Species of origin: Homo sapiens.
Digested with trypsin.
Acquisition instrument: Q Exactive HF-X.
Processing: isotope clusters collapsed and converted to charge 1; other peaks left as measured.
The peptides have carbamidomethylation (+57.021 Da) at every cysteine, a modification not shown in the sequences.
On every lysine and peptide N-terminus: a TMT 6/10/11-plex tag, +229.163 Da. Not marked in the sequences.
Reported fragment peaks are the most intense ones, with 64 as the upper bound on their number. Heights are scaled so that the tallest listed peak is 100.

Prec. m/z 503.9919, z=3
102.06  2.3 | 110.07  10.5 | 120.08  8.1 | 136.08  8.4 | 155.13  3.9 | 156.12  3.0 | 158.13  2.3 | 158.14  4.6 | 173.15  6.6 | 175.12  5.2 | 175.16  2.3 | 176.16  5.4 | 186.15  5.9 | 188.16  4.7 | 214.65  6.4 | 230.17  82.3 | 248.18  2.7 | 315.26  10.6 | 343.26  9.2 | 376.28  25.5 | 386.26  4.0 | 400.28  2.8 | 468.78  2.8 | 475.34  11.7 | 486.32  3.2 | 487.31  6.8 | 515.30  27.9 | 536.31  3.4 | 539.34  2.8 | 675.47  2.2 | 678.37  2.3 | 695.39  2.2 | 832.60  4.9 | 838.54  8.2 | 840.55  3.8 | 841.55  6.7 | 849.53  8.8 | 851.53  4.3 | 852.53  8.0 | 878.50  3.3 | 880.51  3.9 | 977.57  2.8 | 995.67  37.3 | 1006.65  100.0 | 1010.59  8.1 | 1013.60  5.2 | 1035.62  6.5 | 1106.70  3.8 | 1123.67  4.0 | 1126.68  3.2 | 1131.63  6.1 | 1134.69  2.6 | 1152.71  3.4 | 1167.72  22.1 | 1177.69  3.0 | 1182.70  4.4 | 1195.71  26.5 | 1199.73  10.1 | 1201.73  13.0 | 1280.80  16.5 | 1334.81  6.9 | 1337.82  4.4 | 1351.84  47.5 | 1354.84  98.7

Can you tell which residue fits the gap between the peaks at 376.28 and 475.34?
For a gap of 99.06, the match is valine (V), with residue mass 99.07.

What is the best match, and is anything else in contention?
IGDYKVK
Posterior probability: 99%
Other contenders: none

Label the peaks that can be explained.
376.28 [y1] | 475.34 [y2] | 832.60 [y3] | 995.67 [y4] | 1167.72 [y6] | 343.26 [b1] | 400.28 [b2] | 515.30 [b3] | 678.37 [b4] | 1035.62 [b5] | 1134.69 [b6] | 315.26 [a1] | 487.31 [a3] | 1106.70 [a6] | 136.08 [Y immonium] | 230.17 [cleaved tag]

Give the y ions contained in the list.
y1, y2, y3, y4 and y6.

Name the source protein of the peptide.
TGF-beta-activated kinase 1 and MAP3K7-binding protein 1 (TAB1, Q15750), residues 243 to 249.

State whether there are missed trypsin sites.
Yes, 1: after K5.

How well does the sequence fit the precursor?
Using the theoretical m/z of 503.9918, one obtains an error of +0.2 ppm.